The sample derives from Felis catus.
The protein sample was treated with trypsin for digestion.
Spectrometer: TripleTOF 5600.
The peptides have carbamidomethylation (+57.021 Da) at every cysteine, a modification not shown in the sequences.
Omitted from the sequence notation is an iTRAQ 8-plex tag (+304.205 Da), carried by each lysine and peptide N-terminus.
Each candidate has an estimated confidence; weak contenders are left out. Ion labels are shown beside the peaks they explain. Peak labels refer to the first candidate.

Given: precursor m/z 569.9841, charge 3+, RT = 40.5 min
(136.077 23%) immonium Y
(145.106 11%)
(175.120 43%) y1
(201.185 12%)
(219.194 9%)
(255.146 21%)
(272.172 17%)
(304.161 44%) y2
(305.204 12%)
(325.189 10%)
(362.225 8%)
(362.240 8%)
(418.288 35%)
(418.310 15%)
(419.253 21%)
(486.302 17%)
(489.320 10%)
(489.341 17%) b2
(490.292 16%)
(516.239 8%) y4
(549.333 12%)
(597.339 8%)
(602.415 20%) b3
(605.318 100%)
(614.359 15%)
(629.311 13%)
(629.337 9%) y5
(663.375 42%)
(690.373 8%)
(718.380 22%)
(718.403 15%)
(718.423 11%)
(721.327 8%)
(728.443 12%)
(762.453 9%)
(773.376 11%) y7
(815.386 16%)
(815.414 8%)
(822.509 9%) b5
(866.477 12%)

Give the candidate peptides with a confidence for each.
IALYGLGSIPDER
P(correct): 99%
Not ruled out: nothing close

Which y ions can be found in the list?
y1, y2, y4, y5 and y7.

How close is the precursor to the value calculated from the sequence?
The m/z calculates to 569.9909, so the error is -12.0 ppm.

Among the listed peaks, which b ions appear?
b2, b3 and b5.